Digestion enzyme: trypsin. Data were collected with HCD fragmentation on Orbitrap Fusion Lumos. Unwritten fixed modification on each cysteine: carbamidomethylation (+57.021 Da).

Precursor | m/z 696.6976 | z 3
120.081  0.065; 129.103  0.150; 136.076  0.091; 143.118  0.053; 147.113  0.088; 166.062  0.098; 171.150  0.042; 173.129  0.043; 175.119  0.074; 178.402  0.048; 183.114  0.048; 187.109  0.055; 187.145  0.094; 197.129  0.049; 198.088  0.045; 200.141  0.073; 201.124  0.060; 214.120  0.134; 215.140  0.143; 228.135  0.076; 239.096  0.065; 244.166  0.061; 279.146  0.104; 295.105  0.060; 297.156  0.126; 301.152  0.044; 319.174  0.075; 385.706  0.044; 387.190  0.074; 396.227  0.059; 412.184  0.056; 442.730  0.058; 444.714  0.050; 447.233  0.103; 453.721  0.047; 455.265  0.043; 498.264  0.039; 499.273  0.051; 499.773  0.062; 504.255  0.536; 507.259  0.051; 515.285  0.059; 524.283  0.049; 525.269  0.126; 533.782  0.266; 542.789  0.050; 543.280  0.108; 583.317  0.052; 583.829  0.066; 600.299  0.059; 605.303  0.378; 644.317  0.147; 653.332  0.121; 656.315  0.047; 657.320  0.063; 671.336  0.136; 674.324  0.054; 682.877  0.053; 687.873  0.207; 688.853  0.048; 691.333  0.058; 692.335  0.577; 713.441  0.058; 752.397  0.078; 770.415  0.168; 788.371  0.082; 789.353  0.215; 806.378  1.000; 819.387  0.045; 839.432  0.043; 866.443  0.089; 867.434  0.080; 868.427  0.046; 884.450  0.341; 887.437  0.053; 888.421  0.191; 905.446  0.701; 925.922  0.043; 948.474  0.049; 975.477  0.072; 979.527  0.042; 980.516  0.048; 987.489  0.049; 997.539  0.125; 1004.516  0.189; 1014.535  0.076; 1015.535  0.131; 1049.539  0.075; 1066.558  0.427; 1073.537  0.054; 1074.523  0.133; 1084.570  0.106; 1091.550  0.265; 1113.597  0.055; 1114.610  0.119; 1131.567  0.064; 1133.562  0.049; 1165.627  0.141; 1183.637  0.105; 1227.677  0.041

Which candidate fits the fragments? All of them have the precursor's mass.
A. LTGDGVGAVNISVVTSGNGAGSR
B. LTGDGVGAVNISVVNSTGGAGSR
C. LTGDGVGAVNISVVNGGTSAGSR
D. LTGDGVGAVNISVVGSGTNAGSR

The answer is B. b and y ions matched: 17 for A, 20 for B, 17 for C and 18 for D.

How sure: confident, 99%
Marked peaks:
  173.129 int(IS-CO)
  175.119 y1
  183.114 int(IS-H2O)
  187.109 int(SV)
  187.145 a2
  197.129 b2-H2O
  200.141 int(NI-CO)
  201.124 int(IS)
  214.120 int(VN)
  215.140 b2
  228.135 int(NI)
  244.166 a3
  301.152 int(VNS)
  319.174 y3
  387.190 b4
  444.714 y10-NH3²⁺
  447.233 y5
  504.255 y6
  515.285 a6
  525.269 b6-H2O
  543.280 b6
  600.299 b7
  605.303 y7
  653.332 b8-H2O
  671.336 b8
  674.324 y8-H2O
  692.335 y8
  752.397 b9-H2O
  770.415 b9
  788.371 y9-H2O
  789.353 y9-NH3
  806.378 y9
  866.443 b10-H2O
  884.450 b10
  887.437 y10-H2O
  888.421 y10-NH3
  905.446 y10
  979.527 b11-H2O
  980.516 b11-NH3
  987.489 y11-NH3
  997.539 b11
  1004.516 y11
  1066.558 b12-H2O
  1073.537 y12-H2O
  1074.523 y12-NH3
  1084.570 b12
  1091.550 y12
  1165.627 b13-H2O
  1183.637 b13